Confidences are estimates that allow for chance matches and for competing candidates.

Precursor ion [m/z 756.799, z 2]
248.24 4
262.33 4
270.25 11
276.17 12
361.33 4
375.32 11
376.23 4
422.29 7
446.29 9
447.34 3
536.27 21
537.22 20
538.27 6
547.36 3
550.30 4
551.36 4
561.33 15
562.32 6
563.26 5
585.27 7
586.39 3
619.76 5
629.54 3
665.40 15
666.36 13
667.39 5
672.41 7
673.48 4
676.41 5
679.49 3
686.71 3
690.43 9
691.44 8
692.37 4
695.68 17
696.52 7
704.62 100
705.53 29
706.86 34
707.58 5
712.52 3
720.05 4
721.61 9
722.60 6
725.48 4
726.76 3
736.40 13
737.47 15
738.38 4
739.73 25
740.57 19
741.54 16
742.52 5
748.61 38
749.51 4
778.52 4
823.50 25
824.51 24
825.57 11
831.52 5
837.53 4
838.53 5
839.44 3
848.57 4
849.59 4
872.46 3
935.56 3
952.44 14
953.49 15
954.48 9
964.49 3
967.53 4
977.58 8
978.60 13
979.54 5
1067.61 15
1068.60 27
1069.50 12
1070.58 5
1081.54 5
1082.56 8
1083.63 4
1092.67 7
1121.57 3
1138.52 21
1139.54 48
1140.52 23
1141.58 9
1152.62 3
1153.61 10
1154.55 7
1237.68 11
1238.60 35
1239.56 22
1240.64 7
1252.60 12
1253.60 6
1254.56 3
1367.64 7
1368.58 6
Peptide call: TC(pam)VADESAENC(cam)DK - 75%
Neutral mass: 1511.583 Da
Fragment annotation:
mz,ion
823.50,y7+
536.27,y4+
1138.52,y10+
665.40,y5+
1067.61,y9+
561.33,b5+
952.44,y8+
736.40,y6+
276.17,b2+
1237.68,y11+
375.32,b3+
446.29,b4+
690.43,b6+
977.58,b9+
422.29,y3+
672.41,b6-H2O+
562.32,b5+ M+1
673.48,b6-H2O+ M+1
262.33,y2+
848.57,b8+
376.23,b3+ M+1
248.24,a2+
1121.57,y10-NH3+
447.34,b4+ M+1

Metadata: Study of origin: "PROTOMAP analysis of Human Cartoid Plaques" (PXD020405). The sample comes from Homo sapiens. Conditions of this sample: material: carotid atherosclerotic plaque tissue; clinical group: carotid atherosclerosis; method: SDS-PAGE in-gel tryptic digest, label-free LC-MS/MS; fraction: gel band 160701145910. The protease used was trypsin. MS2 fragmentation method: CID. Fragment masses are of low resolution, good to about 0.5 m/z.